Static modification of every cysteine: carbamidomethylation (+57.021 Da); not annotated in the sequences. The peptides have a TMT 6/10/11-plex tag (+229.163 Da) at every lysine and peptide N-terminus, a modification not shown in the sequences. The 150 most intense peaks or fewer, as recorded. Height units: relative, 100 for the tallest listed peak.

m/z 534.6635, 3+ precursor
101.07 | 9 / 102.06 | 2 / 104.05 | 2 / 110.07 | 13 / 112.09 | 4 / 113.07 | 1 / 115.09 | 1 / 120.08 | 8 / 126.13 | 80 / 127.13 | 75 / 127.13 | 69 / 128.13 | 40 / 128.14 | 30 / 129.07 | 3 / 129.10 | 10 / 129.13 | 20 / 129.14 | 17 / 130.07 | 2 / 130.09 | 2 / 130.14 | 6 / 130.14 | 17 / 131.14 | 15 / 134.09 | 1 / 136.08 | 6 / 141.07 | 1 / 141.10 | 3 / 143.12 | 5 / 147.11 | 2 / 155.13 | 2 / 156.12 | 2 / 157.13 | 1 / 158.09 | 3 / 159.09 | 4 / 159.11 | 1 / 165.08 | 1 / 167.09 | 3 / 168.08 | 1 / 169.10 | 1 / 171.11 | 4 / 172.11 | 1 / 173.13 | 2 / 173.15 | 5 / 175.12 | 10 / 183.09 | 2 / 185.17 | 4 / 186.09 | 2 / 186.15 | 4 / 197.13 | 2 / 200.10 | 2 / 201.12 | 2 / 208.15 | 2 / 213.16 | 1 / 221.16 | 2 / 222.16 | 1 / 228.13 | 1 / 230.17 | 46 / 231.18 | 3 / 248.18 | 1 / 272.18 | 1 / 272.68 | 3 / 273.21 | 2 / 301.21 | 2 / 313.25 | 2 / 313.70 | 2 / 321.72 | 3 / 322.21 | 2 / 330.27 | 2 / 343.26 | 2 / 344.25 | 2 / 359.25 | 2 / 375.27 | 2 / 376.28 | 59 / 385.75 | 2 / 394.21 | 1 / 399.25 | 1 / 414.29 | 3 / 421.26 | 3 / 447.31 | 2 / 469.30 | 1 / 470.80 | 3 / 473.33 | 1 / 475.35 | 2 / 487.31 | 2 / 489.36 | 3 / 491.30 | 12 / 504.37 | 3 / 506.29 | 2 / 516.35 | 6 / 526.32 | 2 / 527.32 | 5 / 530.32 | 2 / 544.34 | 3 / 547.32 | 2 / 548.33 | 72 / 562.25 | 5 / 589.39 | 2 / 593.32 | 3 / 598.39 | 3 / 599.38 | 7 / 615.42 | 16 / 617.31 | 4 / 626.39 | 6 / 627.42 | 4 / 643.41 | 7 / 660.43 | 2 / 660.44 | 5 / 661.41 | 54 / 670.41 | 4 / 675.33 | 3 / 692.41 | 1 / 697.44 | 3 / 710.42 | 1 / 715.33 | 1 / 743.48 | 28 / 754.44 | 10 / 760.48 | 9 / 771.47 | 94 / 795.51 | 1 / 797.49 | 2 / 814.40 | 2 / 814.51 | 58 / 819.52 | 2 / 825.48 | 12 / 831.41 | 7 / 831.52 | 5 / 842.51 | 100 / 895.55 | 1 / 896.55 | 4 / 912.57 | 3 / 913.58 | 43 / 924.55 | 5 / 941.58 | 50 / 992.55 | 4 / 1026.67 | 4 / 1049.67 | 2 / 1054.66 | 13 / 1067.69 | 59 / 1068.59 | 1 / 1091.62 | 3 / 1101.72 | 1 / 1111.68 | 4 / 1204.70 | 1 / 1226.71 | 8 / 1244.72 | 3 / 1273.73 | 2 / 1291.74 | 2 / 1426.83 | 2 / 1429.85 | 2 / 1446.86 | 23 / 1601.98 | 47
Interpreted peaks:
842.51 → b6
771.47 → b5
126.13 → reporter ion
127.13 → reporter ion
548.33 → y3
127.13 → reporter ion
376.28 → y1
814.51 → a6
661.41 → y4
941.58 → b7
1601.98 → parent
230.17 → cleaved tag
913.58 → a7
128.13 → reporter ion
128.14 → reporter ion
743.48 → a5
129.13 → reporter ion
130.14 → reporter ion
129.14 → reporter ion
615.42 → a4
131.14 → reporter ion
1054.66 → b8
491.30 → y2
825.48 → b6-NH3
754.44 → b5-NH3
760.48 → y5
101.07 → imm Q
1226.71 → b10
643.41 → b4
130.14 → reporter ion
626.39 → b4-NH3
516.35 → a3
924.55 → b7-NH3
831.52 → y6
143.12 → internal AV-CO
527.32 → b3-NH3
112.09 → imm R-NH3
185.17 → internal VL-CO
1026.67 → a8
171.11 → internal AV
1111.68 → b9
272.68 → b3(2+)
544.34 → b3
231.18 → cleaved tag 13C
201.12 → internal TV
322.21 → b4(2+)
313.70 → b4-NH3(2+)
530.32 → y3-H2O
200.10 → internal QA
173.13 → internal TV-CO
359.25 → y1-NH3
213.16 → internal VL
172.11 → internal QA-CO
228.13 → internal VQ
Assignment: RGTVQAVLGDK
Certainty: 99%
Close rivals: none in contention
Mods: only the fixed ones; Elemental formula: C64[13C]8H126N18[15N]2O20; Calculated mass: 1600.9666 Da; Explained intensity: 78%; Bonds covered: 8 of 10; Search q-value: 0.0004; Taxon: Cupriavidus necator; Order not fixed by the main ion series: R1-T3

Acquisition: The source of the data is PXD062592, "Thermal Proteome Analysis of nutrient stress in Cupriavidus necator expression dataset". The biological material was derived from Cupriavidus necator H16. Sample conditions: strain: H16; material: cells. The proteins had been digested by trypsin. Measured on Q Exactive. The software merged each recognised isotope cluster into one peak at charge 1.